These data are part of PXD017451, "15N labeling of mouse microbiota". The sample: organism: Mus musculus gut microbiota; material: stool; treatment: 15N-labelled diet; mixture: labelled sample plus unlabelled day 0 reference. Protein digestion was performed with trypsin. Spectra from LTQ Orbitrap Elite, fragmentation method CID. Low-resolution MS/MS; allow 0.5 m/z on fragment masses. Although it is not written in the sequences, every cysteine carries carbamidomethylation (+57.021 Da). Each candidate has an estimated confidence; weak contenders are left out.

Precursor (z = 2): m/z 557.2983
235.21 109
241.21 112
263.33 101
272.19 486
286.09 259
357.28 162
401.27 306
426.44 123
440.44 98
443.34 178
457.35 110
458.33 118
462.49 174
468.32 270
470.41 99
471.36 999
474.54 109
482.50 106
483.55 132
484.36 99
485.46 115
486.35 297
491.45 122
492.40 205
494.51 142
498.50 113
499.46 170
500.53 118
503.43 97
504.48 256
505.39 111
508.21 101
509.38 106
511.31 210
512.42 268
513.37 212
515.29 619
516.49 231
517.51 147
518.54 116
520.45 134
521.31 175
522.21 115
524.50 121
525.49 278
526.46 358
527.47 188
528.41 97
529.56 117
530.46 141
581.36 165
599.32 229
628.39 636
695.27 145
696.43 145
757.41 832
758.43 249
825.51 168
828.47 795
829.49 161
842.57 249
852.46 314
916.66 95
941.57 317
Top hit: TALAELNEPR - 99%
Chemical formula: C47H80N14O17; Monoisotopic mass: 1112.5826 Da; Precursor error: -0.5 ppm; Explained intensity: 50%; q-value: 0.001; Observed mass: 1112.582 Da; Termini: one end was not made by the enzyme
Assignments: 272.19 is y2; 401.27 is y3; 515.29 is y4; 628.39 is y5; 757.41 is y6; 828.47 is y7; 941.57 is y8; 471.36 is y8^2+; 286.09 is b3; 357.28 is b4; 486.35 is b5; 599.32 is b6; 842.57 is b8; 468.32 is b5-H2O; 581.36 is b6-H2O; 758.43 is y6 isotope; 829.49 is y7 isotope